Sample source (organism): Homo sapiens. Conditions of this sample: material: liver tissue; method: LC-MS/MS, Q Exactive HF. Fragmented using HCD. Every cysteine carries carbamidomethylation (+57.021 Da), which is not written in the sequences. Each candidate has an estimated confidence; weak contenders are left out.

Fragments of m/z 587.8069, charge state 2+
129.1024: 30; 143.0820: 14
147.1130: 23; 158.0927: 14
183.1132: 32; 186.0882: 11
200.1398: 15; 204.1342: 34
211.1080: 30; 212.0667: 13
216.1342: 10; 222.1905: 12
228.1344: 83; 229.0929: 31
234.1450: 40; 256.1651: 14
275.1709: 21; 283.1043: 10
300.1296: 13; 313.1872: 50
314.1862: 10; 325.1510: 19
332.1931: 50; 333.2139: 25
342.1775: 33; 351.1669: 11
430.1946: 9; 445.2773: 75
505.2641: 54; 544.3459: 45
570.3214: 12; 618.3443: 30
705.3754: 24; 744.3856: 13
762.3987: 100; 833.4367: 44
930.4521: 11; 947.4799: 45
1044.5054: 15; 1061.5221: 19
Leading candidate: INNAGSLGDVSK (confidence 0.99)
PTMs: none
Theoretical neutral mass: 1173.5990 Da
Precursor neutral mass: 1173.599 Da
Peak labels: 762.40 y8, 228.13 b2, 505.26 y5, 947.48 y10, 833.44 y9, 234.15 y2, 342.18 b3, 229.09 NN internal, 211.11 b2-NH3, 618.34 y6, 129.10 y1-H2O, 333.21 y3, 705.38 y7, 147.11 y1, 325.15 b3-NH3, 1061.52 y11, 1044.51 y11-NH3, 200.14 a2, 158.09 NA-CO internal, 300.13 NNA internal, 744.39 y8-H2O, 930.45 y10-NH3, 186.09 NA internal, 216.13 y2-H2O, 314.19 a3